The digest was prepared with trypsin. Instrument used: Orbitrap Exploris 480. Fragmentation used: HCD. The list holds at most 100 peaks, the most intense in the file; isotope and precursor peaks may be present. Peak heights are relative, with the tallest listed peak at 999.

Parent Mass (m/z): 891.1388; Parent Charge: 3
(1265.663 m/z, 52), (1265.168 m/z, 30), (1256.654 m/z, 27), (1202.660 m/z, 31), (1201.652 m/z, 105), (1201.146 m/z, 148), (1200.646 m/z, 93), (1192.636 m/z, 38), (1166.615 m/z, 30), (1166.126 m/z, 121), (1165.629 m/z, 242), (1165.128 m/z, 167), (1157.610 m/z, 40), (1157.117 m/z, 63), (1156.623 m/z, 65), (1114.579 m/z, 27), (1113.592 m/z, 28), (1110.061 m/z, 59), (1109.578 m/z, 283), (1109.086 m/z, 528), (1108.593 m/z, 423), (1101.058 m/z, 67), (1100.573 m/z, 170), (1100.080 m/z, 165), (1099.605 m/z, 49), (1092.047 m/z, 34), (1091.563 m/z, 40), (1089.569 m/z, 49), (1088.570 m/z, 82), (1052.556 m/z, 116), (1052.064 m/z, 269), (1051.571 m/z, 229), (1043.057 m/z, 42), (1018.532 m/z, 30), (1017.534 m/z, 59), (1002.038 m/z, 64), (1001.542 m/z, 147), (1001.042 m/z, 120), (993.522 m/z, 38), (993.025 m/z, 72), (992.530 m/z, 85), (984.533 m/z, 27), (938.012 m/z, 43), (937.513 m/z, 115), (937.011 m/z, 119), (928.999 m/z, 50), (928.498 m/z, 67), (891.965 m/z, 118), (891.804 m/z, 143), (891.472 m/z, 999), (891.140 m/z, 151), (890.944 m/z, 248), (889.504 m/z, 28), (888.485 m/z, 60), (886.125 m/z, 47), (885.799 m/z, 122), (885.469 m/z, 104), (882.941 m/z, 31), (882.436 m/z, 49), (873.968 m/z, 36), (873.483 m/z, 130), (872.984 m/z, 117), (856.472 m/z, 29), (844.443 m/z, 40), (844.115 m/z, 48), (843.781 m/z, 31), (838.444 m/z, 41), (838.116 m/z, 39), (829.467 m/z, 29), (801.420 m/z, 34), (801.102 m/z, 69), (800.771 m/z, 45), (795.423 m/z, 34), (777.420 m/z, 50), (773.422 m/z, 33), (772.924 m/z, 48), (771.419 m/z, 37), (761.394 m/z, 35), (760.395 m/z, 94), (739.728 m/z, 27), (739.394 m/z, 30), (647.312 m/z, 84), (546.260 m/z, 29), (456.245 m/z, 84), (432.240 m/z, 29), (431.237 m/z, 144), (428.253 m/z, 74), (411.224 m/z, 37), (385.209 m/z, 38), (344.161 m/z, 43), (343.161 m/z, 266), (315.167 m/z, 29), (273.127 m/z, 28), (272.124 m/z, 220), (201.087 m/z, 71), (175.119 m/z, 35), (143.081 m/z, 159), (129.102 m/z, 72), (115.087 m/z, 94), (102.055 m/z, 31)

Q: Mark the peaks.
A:
ion	m/z
y1 +R	175.119
y3 +QQ	431.237
y4 +D	546.260
y5 +T	647.312
y6 +L	760.395
y7 +K	888.485
y8 +E	1017.534
y9 +A	1088.570
y13++	772.924
y14++ +L	829.467
y15++ +S	872.984
y16++ +Q	937.011
y17++ +Q	1001.042
y18++ +T	1051.571
y19++ +N	1108.593
y20++ +L	1165.128
y21++ +A	1200.646
y21+++	800.771
y22++ +E	1265.168
y22+++	843.781
b2 +AA	143.081
b3 +E	272.124
b4 +A	343.161
b5 +L	456.245
y16-NH3++	928.498
y17-NH3++	992.530
y18-NH3++	1043.057
y19-NH3++	1100.080
y20-NH3++	1156.623
y22-NH3++	1256.654
a2	115.087
a4	315.167
a5	428.253
parent-NH3+++	885.469
parent+++	891.140
internal-AE	201.087
internal-AEAL	385.209
E immonium	102.055
b3 13C	273.127
y3 13C	432.240
y6 13C	761.394
y13++ 13C	773.422
y21+++ 13C	801.102
y22+++ 13C	844.115
y22+++ 13C2	844.443
y15++ 13C	873.483
parent-NH3+++ 13C	885.799
y16-NH3++ 13C	928.999
y16++ 13C	937.513
y16++ 13C2	938.012
y17-NH3++ 13C	993.025
y17-NH3++ 13C2	993.522
y17++ 13C	1001.542
y17++ 13C2	1002.038
y8 13C	1018.532
y18++ 13C	1052.064
y9 13C	1089.569
y19-NH3++ 13C	1100.573
y19++ 13C	1109.086
y19++ 13C2	1109.578
y20-NH3++ 13C	1157.117
y20-NH3++ 13C2	1157.610
y20++ 13C	1165.629
y20++ 13C2	1166.126
y21++ 13C	1201.146
y21++ 13C2	1201.652
y22++ 13C	1265.663

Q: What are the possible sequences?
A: AAEALNTQQSLTNKLAEKLTDQQR
Confidence in the match: very strong